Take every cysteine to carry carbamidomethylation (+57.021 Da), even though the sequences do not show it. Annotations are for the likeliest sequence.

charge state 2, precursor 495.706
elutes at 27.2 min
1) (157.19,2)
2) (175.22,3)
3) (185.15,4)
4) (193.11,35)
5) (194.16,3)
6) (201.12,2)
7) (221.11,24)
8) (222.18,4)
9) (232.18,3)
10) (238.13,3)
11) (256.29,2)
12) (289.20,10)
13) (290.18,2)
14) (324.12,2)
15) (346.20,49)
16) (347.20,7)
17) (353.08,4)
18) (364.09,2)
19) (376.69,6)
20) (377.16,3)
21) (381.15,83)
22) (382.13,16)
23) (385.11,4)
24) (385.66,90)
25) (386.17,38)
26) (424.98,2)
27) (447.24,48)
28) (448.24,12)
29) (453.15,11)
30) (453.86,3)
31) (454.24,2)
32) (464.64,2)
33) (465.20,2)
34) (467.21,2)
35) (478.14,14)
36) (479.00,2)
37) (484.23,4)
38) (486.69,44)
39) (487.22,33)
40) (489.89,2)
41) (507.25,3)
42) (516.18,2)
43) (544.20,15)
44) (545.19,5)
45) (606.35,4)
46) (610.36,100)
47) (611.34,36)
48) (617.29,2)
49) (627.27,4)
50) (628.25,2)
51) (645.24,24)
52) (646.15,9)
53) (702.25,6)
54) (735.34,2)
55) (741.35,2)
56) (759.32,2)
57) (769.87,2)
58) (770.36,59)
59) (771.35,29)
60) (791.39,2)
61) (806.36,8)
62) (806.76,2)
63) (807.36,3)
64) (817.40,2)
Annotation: 610.36 y6 | 385.66 y7++ | 381.15 b3 | 770.36 y7 | 346.20 y4 | 447.24 y5 | 486.69 parent-H2O++ | 611.34 y6 13C | 193.11 a2 | 771.35 y7 13C | 645.24 b5 | 221.11 b2 | 382.13 b3 13C | 544.20 b4 | 448.24 y5 13C | 289.20 y3 | 646.15 b5 13C | 702.25 b6 | 545.19 b4 13C | 627.27 b5-H2O | 353.08 a3 | 175.22 y1 | 232.18 y2 | 157.19 y1-H2O | 617.29 a5 | 467.21 y8++ | 759.32 b7 | 516.18 a4
Candidates, best first:
1. GYCYTGGGR	99%
Modified residues: only the fixed ones; Elemental formula: C41H59N13O14S; Intensity explained: 79%; Protein match: Nitrate reductase (AB1Y20_022761, A0AB34JHZ0); Location: 342-350; Observed mass: 989.397 Da

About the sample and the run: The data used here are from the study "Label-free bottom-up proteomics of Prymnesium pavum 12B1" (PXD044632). The sample was obtained from Prymnesium parvum. Recorded for this sample: strain: 12B1; material: lyophilized cell pellet; extract: tryptic peptides (urea/SDS lysate). Cleaved with trypsin. The mass spectrometer used was Orbitrap Fusion, with CID as the fragmentation method. The fragment scans are low resolution (about ±0.5 m/z).